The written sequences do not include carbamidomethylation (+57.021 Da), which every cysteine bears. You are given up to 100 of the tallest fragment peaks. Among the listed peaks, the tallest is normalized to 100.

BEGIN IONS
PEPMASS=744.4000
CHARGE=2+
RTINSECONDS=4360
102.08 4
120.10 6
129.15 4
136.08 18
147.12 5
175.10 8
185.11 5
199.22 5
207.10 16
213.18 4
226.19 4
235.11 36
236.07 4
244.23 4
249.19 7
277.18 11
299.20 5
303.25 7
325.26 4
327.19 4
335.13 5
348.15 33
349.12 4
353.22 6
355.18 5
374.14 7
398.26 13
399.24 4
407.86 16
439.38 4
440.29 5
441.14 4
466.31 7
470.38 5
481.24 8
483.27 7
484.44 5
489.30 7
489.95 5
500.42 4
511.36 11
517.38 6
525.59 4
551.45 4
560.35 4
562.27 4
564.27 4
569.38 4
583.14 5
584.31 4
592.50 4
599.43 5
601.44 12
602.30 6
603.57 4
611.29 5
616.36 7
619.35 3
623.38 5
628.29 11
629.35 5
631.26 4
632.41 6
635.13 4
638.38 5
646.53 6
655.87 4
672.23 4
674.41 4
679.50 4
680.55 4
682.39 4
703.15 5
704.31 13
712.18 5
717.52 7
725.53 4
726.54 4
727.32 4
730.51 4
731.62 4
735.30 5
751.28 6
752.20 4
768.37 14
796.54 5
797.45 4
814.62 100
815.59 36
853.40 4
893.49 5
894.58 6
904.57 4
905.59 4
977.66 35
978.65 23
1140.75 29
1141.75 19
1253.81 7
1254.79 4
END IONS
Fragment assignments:
y2: 303.25
y4: 517.38
y6: 717.52
y7: 814.62
y7^2: 407.86
y8: 977.66
y9: 1140.75
y10: 1253.81
b2: 235.11
b3: 348.15
b4: 511.36
b5: 674.41
y3-H2O: 398.26
y4-NH3: 500.42
y5-NH3: 599.43
y7-H2O: 796.54
a2: 207.10
a4: 483.27
immonium Y: 136.08
y7 isotope: 815.59
y8 isotope: 978.65
y9 isotope: 1141.75
y10 isotope: 1254.79
Proposed peptides:
1) AYLYYPTVTLQR [very strong, 99%]
Monoisotopic mass: 1486.7820 Da; Matched intensity: 52%; Bonds covered: 7 of 11; Order not shown by the fragments: A1-Y2, T7-V8, T9-L10, Q11-R12

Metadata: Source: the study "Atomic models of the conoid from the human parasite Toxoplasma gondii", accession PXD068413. Organism of origin: Toxoplasma gondii. Protein cleavage by trypsin. Note that the instrument was Orbitrap Eclipse. MS2 resolution: low (0.5 m/z tolerance).